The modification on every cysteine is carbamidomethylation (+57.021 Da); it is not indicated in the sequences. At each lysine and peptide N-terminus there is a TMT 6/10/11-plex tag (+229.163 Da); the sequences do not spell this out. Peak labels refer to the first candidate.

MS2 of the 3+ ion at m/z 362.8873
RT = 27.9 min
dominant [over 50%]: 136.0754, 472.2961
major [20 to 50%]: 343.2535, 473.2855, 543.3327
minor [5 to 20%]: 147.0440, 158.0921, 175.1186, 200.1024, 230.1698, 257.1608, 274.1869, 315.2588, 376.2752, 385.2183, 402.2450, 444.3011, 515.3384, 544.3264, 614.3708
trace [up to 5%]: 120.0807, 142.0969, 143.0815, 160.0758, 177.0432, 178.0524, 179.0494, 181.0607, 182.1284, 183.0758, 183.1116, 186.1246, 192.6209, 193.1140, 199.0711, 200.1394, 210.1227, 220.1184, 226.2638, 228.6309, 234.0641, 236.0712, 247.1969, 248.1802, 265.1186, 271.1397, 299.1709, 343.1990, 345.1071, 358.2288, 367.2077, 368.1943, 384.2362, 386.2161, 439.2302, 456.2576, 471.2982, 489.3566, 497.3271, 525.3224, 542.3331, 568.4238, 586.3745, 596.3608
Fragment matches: {"y1": 175.1186, "y2": 274.1869, "y3": 402.2450, "y4": 473.2855, "b1": 343.2535, "b2": 472.2961, "b3": 543.3327, "b4": 614.3708, "y1-NH3": 158.0921, "y2-NH3": 257.1608, "y3-H2O": 384.2362, "y3-NH3": 385.2183, "y3-NH3(2+)": 193.1140, "y4-NH3": 456.2576, "y4-NH3(2+)": 228.6309, "b3-H2O": 525.3224, "b4-H2O": 596.3608, "a1": 315.2588, "a2": 444.3011, "a3": 515.3384, "a4": 586.3745, "internal-AA": 143.0815, "internal-AQ": 200.1024, "internal-AAQ": 271.1397, "internal-AQV": 299.1709, "intact tag": 230.1698}
Best hit: LEAAAQVR
Confidence: 99%
Formula: C44[13C]4H84N13[15N]O14
Precursor error: +0.4 ppm
Intensity explained: 59%
Cleavages seen: 7 of 7
Neutral mass: 1085.640 Da

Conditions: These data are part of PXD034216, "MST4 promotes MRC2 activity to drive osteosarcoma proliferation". The sample under study is from Homo sapiens. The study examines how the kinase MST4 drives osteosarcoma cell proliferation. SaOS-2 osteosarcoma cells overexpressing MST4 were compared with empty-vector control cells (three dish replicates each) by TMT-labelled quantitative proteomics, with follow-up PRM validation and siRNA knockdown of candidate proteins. Recorded for this sample: strain: SaOS-2; material: osteosarcoma cells; tmt mix: MST4 overexpression and empty vector control, three replicates each. Digestion was done with trypsin. Note that the data were acquired on Orbitrap Fusion with HCD fragmentation.